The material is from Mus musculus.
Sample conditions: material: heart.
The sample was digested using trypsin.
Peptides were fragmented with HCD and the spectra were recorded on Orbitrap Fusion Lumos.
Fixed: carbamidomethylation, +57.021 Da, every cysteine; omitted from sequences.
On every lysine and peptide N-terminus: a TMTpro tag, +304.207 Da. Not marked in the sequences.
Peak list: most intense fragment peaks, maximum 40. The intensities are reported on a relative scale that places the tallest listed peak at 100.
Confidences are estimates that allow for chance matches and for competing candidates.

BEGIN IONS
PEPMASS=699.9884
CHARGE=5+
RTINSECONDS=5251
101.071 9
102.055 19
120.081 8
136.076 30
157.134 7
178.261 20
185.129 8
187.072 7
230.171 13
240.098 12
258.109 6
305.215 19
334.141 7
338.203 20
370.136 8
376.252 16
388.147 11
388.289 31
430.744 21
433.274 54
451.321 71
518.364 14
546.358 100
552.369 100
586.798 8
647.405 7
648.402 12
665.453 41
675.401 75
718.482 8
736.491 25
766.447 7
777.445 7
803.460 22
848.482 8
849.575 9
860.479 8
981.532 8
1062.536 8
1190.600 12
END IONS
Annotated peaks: 101.07 (imm. Q); 102.06 (imm. E); 120.08 (imm. F); 136.08 (imm. Y); 157.13 (int(LA-CO)); 185.13 (int(LA)); 187.07 (int(DA)); 240.10 (int(EQ-H2O)); 258.11 (int(EQ)); 305.22 (intact tag); 334.14 (int(FGE)); 376.25 (b1); 388.15 (int(QGSD)); 433.27 (b2); 451.32 (y1); 518.36 (a3); 546.36 (b3); 552.37 (y2); 647.41 (a4); 648.40 (int(SQK)); 665.45 (y3); 675.40 (b4); 718.48 (y4-H2O); 736.49 (y4); 766.45 (int(KFGE)); 777.45 (int(ESQK)); 803.46 (b5); 849.58 (y5); 860.48 (b6); 1062.54 (b8); 1190.60 (b10)
Sequence: AGLEQGSDAGYLAESQKFGELALTK (prob. 99%)
Mods: only the fixed ones | Formula: C137[13C]21H254N32[15N]6O49 | Theoretical neutral mass: 3494.9078 Da | Mass error: -0.6 ppm | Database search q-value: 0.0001 | Protein: Trifunctional enzyme subunit alpha, mitochondrial (Hadha, Q8BMS1) | Position in protein: 310-334 | Precursor neutral mass: 3494.906 Da